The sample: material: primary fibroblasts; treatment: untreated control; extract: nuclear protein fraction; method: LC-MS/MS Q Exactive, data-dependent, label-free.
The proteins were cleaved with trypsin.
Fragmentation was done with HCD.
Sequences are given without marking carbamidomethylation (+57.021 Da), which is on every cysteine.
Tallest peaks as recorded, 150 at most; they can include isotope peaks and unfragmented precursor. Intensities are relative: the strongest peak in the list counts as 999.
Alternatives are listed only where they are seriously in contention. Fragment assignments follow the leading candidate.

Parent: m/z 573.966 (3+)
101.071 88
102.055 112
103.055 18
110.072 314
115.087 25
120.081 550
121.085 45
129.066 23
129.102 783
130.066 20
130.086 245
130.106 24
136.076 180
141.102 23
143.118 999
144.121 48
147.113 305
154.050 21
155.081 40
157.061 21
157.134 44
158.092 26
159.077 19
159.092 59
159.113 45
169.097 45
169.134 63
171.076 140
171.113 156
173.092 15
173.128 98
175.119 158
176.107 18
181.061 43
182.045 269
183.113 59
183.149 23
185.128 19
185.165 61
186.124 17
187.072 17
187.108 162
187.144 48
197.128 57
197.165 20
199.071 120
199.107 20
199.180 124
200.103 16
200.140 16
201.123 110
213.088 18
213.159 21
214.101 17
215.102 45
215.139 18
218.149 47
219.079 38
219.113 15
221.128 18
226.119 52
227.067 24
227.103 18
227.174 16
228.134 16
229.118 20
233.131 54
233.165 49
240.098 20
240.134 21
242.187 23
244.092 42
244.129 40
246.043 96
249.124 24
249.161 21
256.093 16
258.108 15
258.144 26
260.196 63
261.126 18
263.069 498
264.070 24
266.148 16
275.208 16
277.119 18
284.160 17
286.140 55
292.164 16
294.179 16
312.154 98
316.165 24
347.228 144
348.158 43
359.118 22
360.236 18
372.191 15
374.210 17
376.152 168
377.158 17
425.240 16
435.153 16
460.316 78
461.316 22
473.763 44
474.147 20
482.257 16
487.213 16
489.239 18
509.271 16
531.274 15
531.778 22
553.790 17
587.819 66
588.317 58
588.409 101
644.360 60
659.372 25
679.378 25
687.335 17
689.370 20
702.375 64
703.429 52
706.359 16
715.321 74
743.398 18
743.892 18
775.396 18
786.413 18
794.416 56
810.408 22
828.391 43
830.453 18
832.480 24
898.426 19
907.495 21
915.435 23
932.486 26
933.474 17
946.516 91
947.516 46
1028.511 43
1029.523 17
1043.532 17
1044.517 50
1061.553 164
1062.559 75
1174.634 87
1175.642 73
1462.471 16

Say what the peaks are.
- 147.113: y1 +K
- 260.196: y2 +I
- 347.228: y3 +S
- 460.316: y4 +I
- 588.409: y5 +K
- 703.429: y6 +D
- 832.480: y7 +E
- 946.516: y8 +N
- 473.763: y8 2+
- 1061.553: y9 +D
- 531.274: y9 2+
- 1174.634: y10 +L
- 587.819: y10 2+
- 644.360: y11 2+ +L
- 775.396: y13 2+ +DM(+15.99)
- 171.113: b2 +AV
- 286.140: b3 +D
- 687.335: b12 2+
- 129.102: y1-H2O
- 130.086: y1-NH3
- 242.187: y2-H2O
- 1043.532: y9-H2O
- 1044.517: y9-NH3
- 743.398: y13-CH4SO 2+
- 482.257: b5-CH4SO
- 143.118: a2
- 258.144: a3
- 359.118: internal-DNE
- 374.210: internal-M(+15.99)LL
- 376.152: internal-DM(+15.99)L
- 474.147: internal-DNED
- 487.213: internal-NEDK
- 489.239: internal-DM(+15.99)LL
- 102.055: Imm-E
- 130.106: y1-H2O iso1
- 144.121: a2 iso1
- 377.158: internal-DM(+15.99)L iso1
- 461.316: y4 iso1
- 588.317: y10 2+ iso1
- 947.516: y8 iso1
- 1062.559: y9 iso1
- 1175.642: y10 iso1

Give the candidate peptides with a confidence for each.
AVDM(+15.99)LLDNEDKISIK
Assignment confidence: very strong

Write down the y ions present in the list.
y1, y2, y3, y4, y5, y6, y7, y8, y9, y10, y11 and y13.